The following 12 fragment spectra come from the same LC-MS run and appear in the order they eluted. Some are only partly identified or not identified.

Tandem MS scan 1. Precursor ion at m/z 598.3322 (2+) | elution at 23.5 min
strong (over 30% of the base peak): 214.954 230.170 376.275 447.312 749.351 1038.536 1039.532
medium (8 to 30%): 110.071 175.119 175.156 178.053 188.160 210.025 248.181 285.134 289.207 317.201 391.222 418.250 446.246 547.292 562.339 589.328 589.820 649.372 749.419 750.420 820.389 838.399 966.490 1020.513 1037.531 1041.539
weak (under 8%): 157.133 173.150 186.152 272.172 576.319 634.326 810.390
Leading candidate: [+229.1629]-SETSDAK[+229.1629] [99%]
Molecular formula: C44[13C]8H88N10[15N]2O19
Monoisotopic mass: 1194.6498 Da
From protein: Microtubule-associated protein tau (MAPT, P10636)
Ions assigned:
ion	m/z
whole tag	230.170
a1	289.207
b1	317.201
y1	376.275
a2	418.250
b2	446.246
y2	447.312
b3	547.292
y3	562.339
p-H2O++	589.328
p-NH3++	589.820
b4	634.326
y4	649.372
b5	749.351
y5	750.420
b6	820.389

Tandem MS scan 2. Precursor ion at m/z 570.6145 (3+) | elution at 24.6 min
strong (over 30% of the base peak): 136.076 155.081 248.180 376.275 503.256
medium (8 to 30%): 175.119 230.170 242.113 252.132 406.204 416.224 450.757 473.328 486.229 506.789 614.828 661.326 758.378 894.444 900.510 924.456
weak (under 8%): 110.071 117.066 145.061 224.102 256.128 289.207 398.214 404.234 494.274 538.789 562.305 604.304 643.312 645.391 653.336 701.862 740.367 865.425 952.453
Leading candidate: [+229.1629]-SGYSSPGSPGTPGSRS [90%]
Molecular formula: C68[13C]4H113N20[15N]O27
Monoisotopic mass: 1708.8219 Da
From protein: Microtubule-associated protein tau (MAPT, P10636)
Ions assigned:
ion	m/z
imm(Y)	136.076
internal SPG-H2O	224.102
whole tag	230.170
internal SPG	242.113
y5++	252.132
internal PGT	256.128
a1	289.207
internal PGSR	398.214
y4	406.204
y5-NH3	486.229
y5	503.256
y6	604.304
y7-H2O	643.312
y7	661.326
y8-H2O	740.367
y8	758.378
b7	865.425
a8	924.456
b8	952.453

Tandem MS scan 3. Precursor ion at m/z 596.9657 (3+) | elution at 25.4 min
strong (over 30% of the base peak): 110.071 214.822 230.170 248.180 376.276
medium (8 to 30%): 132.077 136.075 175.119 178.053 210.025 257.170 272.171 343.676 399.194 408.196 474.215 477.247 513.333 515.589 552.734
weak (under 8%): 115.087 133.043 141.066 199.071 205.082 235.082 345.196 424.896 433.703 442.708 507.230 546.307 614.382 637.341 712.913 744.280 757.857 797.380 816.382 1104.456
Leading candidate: [+229.1629]-HN[-17.0265]SYTC[+57.0215]EATHK[+229.1629] [45%]; alternatively another sequence or form [55%]
Ions assigned:
ion	m/z
imm(H)	110.071
imm(C(cam))	133.043
imm(Y)	136.075
whole tag	230.170
y2++	257.170
y1	376.276
b5-H2O++	399.194
b5++	408.196
y2	513.333
b7++	552.734
y3	614.382
b5-H2O	797.380
b7	1104.456

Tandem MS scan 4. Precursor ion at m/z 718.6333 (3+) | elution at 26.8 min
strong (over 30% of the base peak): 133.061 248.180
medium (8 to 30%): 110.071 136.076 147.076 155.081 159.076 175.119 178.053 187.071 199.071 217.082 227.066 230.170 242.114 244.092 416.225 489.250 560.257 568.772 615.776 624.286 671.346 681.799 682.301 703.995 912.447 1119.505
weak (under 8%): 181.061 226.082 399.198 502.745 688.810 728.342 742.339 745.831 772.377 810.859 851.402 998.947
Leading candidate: [+229.1629]-DQGGYTMHQDQEGDTDAG [75%]; alternatively another sequence or form [25%]
Ions assigned:
ion	m/z
imm(H)	110.071
imm(Y)	136.076
y2	147.076
whole tag	230.170
y3-H2O	244.092
b8++	560.257
b9-NH3++	615.776
b9++	624.286
b10++	681.799
b10++ M+1	682.301
b11++	745.831
b6	851.402
b8	1119.505

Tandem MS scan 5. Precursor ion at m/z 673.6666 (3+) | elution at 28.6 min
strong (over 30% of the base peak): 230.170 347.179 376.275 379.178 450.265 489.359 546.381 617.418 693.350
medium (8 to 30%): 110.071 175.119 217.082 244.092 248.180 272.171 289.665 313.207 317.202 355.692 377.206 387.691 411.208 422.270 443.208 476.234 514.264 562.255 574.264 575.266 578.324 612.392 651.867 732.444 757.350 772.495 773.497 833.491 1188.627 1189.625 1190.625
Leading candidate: [+229.1629]-M[+15.9949]HQDQEGDTDAGLK[+229.1629] [99%]
Molecular formula: C77[13C]8H137N21[15N]2O31S
Monoisotopic mass: 2017.9781 Da
From protein: Microtubule-associated protein tau (MAPT, P10636)
Ions assigned:
ion	m/z
imm(H)	110.071
internal DT	217.082
whole tag	230.170
internal QD	244.092
y1	376.275
b1	377.206
b4++	379.178
b5++	443.208
b2-CH4SO	450.265
y2	489.359
b2	514.264
y3	546.381
b3-CH4SO	578.324
y4	617.418
b4-CH4SO	693.350
y5	732.444
b4	757.350
y6	833.491

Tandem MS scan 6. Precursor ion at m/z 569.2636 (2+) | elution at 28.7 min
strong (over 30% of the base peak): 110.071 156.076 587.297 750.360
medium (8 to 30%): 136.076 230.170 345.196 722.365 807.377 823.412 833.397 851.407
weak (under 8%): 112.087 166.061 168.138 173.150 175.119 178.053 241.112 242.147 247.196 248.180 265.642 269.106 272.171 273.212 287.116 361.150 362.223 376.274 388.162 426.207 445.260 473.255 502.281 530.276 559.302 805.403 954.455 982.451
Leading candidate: [+229.1629]-DQGGYTMH [99%]
Molecular formula: C45[13C]4H73N12[15N]O16S
Monoisotopic mass: 1136.5123 Da
From protein: Microtubule-associated protein tau (MAPT, P10636)
Ions assigned:
ion	m/z
imm(H)	110.071
imm(Y)	136.076
y1	156.076
whole tag	230.170
y2-H2O	269.106
y2	287.116
b1	345.196
y3	388.162
a2	445.260
b2	473.255
a3	502.281
b3	530.276
a4	559.302
b4	587.297
a5	722.365
b5	750.360
a6	823.412
b6-H2O	833.397
b6	851.407
a7	954.455
b7	982.451

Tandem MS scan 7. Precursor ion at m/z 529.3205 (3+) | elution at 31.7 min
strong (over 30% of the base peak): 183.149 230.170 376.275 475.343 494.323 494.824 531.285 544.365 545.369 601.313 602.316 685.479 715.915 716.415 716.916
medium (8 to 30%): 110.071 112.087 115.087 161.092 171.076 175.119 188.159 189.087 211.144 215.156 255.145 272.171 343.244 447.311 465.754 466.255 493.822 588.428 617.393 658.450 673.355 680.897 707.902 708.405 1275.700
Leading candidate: [+229.1629]-GQAN[+0.9840]ATRIPAK[+229.1629] [50%]; alternatively [+229.1629]-GQ[+0.9840]ANATRIPAK[+229.1629] [10%]; alternatively another sequence or form [40%]
Ions assigned for the leading candidate:
ion	m/z
imm(R-NH3)	112.087
whole tag	230.170
y1	376.275
y2	447.311
y3	544.365
b4	601.313

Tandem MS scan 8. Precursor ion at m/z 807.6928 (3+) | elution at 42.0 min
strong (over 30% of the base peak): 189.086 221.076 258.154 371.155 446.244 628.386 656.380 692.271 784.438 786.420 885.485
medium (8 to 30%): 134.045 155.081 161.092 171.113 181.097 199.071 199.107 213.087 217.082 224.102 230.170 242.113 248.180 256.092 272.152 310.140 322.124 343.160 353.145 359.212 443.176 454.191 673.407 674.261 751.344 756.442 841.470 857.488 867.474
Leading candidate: [+229.1629]-ESPLQTPTEDGSEEPGSETSD [90%]
Molecular formula: C95[13C]4H154N23[15N]O46
Monoisotopic mass: 2420.0554 Da
From protein: Microtubule-associated protein tau (MAPT, P10636)
Ions assigned:
ion	m/z
y1	134.045
internal PG	155.081
internal TS-CO	161.092
internal TP-CO	171.113
internal TP-H2O	181.097
internal TS	189.086
internal SE-H2O	199.071
internal TP	199.107
internal SE	217.082
y2	221.076
internal PGS-H2O	224.102
whole tag	230.170
internal PGS	242.113
y3	322.124
b1	359.212
internal EPGS	371.155
internal PTED	443.176
b2	446.244
a4	628.386
b4	656.380
y7-H2O	674.261
y7	692.271
a5	756.442
b5	784.438
a6	857.488
b6-H2O	867.474
b6	885.485

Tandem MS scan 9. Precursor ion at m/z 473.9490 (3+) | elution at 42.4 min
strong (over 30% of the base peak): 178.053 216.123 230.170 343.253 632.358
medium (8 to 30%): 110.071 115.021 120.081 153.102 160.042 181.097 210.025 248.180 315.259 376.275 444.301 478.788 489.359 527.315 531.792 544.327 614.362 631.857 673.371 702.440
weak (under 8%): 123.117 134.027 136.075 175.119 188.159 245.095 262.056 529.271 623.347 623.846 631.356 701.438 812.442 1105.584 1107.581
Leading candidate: [+229.1629]-LTFREN[-17.0265]AK[+229.1629] [70%]; alternatively another sequence or form [30%]
Ions assigned:
ion	m/z
imm(F)	120.081
whole tag	230.170
a1	315.259
b1	343.253
y1	376.275
b2	444.301
y3	544.327
y4	673.371
y5-NH3	812.442

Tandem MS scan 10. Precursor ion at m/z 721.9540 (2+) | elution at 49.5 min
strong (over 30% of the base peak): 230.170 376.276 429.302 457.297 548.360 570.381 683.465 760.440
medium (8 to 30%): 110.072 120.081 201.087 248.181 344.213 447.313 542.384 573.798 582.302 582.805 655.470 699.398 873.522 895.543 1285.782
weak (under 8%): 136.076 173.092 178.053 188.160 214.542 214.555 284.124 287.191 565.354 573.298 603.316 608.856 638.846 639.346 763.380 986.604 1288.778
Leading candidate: no confident match

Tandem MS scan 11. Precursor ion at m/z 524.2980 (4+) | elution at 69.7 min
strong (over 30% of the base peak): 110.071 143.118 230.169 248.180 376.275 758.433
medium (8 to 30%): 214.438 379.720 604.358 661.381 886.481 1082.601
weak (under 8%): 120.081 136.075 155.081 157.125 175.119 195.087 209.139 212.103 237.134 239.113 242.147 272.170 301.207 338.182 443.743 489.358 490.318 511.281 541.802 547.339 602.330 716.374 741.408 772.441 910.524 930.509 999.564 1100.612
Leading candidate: [+229.1629]-IGSLD[+57.0215]NITHVPGGGNK[+229.1629] [70%]; alternatively another sequence or form [30%]
Ions assigned:
ion	m/z
imm(H)	110.071
internal PG	155.081
internal HV-CO	209.139
internal PGG	212.103
whole tag	230.169
internal HV	237.134
internal TH	239.113
internal THV	338.182
y1	376.275
y6++	379.720
y2	490.318
y3	547.339
y4	604.358
y5	661.381
y6-NH3	741.408
y6	758.433
b5	772.441
b6	886.481
b7	999.564
b8-H2O	1082.601
b8	1100.612

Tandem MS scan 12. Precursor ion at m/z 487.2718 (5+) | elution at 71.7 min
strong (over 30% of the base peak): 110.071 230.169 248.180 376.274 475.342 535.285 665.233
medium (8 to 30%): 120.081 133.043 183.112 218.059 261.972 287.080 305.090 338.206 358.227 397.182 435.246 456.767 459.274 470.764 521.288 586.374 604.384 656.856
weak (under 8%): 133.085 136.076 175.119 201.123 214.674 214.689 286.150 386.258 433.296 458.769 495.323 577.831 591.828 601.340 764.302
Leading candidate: C[+57.0215]GSLGNIHHK[+229.1629]PGGGQVEVK[+229.1629] [90%]
Molecular formula: C99[13C]8H176N30[15N]2O30S
Monoisotopic mass: 2431.3160 Da
From protein: Microtubule-associated protein tau (MAPT, P10636)
Ions assigned:
ion	m/z
imm(H)	110.071
a1	133.043
b2	218.059
whole tag	230.169
b3-H2O	287.080
b3	305.090
y1	376.274
internal PGGGQ	397.182
y2	475.342
y3-H2O	586.374
y3	604.384

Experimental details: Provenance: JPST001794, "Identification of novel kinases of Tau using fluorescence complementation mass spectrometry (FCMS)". The sample material stems from Homo sapiens. Experimental condition: treatment: in vitro phosphorylation by ZAP70. Digestion protease: trypsin.